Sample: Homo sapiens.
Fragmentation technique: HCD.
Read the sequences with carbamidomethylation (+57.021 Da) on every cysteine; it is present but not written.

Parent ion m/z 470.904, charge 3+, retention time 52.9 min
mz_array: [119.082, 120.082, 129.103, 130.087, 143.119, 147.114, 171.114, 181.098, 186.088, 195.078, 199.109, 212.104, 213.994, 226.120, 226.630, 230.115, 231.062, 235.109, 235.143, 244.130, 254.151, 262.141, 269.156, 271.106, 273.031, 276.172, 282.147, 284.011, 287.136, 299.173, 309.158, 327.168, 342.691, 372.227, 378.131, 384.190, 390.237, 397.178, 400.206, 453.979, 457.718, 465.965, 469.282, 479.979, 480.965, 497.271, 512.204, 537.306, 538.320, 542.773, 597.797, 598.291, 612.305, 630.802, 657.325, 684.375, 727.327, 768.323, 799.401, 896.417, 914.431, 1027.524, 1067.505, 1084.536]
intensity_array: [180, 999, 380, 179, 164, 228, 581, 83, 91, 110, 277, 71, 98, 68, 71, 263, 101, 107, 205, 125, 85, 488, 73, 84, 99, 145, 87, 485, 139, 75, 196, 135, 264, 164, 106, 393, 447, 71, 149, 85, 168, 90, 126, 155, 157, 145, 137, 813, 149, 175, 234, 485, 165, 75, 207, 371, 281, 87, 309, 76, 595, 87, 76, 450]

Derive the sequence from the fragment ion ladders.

Precursor at m/z 470.904 and 3+, hence neutral mass 1409.690 Da.

y ions in order from the C-terminus, measured from water plus a proton (19.018):
y1 147.114: +128.096 = K
y2 262.141: +115.027 = D
y3 390.237: +128.096 = K
y4 537.306: +147.069 = F
y5 684.375: +147.069 = F
y6 799.401: +115.026 = D
y7 914.431: +115.030 = D
y8 1027.524: +113.093 = L/I
y9 1084.536: +57.012 = G
From the final y ion to the whole peptide (MH+): 326.16 = residues not identified by this step

b series, reading in from the N-terminus, initial value a proton (1.007):
b2 199.109: +198.102 = a gap that may be P + T (this step gives no order)
b3 327.168: +128.059 = Q
b4 384.190: +57.022 = G
b5 497.271: +113.081 = L/I
b6 612.305: +115.034 = D
b7 727.327: +115.022 = D

That gives [198.102 Da]QGLDDFFKDK; these steps do not settle the rest. L stands for leucine or isoleucine, which have the same mass.

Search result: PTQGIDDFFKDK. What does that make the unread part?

The gap of 198.102 is PT, calculated 198.100.
Peptide mass: 1409.683 Da (calculated).

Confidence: near certain, 99%
Annotation:
immonium F 120.082
y1-H2O+ 129.103
y1-NH3+ 130.087
y1+ 147.114
a2+ 171.114
b2-H2O+ 181.098
QG internal 186.088
b2+ 199.109
TQ-H2O internal 212.104
TQ internal 230.115
DD internal 231.062
y2-H2O+ 244.130
y2+ 262.141
y4++ 269.156
FK internal 276.172
TQG internal 287.136
a3+ 299.173
b3-H2O+ 309.158
b3+ 327.168
y5++ 342.691
y3-H2O+ 372.227
DDF internal 378.131
b4+ 384.190
y3+ 390.237
y6++ 400.206
y7++ 457.718
a5+ 469.282
b5+ 497.271
y4+ 537.306
y9++ 542.773
y10-H2O++ 597.797
y10-NH3++ 598.291
b6+ 612.305
y11++ 657.325
y5+ 684.375
b7+ 727.327
y6+ 799.401
y7-H2O+ 896.417
y7+ 914.431
y8+ 1027.524
y9-NH3+ 1067.505
y9+ 1084.536